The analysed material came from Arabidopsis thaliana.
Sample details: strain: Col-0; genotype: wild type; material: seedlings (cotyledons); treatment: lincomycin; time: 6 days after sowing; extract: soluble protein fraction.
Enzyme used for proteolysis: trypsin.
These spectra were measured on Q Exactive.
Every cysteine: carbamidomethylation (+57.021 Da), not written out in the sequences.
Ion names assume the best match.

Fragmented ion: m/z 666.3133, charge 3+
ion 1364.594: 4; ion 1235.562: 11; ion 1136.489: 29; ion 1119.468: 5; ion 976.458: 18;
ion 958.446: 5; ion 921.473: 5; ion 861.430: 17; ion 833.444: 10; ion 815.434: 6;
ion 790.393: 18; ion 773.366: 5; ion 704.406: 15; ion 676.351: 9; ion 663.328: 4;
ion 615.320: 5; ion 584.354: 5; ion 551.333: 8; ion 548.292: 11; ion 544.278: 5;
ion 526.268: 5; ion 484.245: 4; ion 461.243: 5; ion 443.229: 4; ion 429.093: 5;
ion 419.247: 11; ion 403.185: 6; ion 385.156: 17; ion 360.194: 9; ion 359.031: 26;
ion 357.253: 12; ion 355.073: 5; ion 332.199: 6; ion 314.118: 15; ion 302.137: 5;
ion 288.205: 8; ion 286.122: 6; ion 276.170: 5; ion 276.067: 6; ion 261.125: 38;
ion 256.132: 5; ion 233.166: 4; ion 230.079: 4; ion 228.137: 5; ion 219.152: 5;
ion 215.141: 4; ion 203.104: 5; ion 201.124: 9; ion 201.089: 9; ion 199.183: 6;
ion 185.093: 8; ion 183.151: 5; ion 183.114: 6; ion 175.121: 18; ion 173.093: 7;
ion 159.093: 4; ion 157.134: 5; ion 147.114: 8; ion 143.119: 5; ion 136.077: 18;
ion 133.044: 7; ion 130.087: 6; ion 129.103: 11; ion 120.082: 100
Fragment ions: 175.121: y1 +R, 288.205: y2 +I, 419.247: y3 +M, 548.292: y4 +E, 676.351: y5 +Q, 790.393: y6 +N, 976.458: y8 +DA, 1235.562: y10 +VC, 1364.594: y11 +E, 261.125: b2 +[Acetyl]-AF, 360.194: b3 +V, 461.243: b4 +T, 861.430: b8, 1136.489: b10 +CD, 773.366: y6-NH3, 958.446: y8-H2O, 1119.468: y9-NH3, 443.229: b4-H2O, 544.278: b5-H2O, 615.320: b6-H2O, 332.199: a3, 833.444: a8, 173.093: internal-TA, 183.114: internal-VT-H2O, 185.093: internal-TT-H2O, 201.089: internal-AE, 201.124: internal-VT, 203.104: internal-TT, 276.067: internal-CD, 302.137: internal-TAE, 403.185: internal-TTAE, 120.082: Imm-F, 133.044: Imm-C(cam)
Hits:
#1 [Acetyl]-AFVTTAEVCDANQEMIR (confident)
PTMs: acetylation on the N-terminus
Calculated monoisotopic mass: 1995.9030 Da
Mass error: +7.5 ppm
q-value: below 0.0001
Source protein: Putative 4-hydroxy-4-methyl-2-oxoglutarate aldolase 1 (At3g02770, Q9M8R9)
Position in protein: 2-18
Stretches of unproven order: A1-F2, T5-A6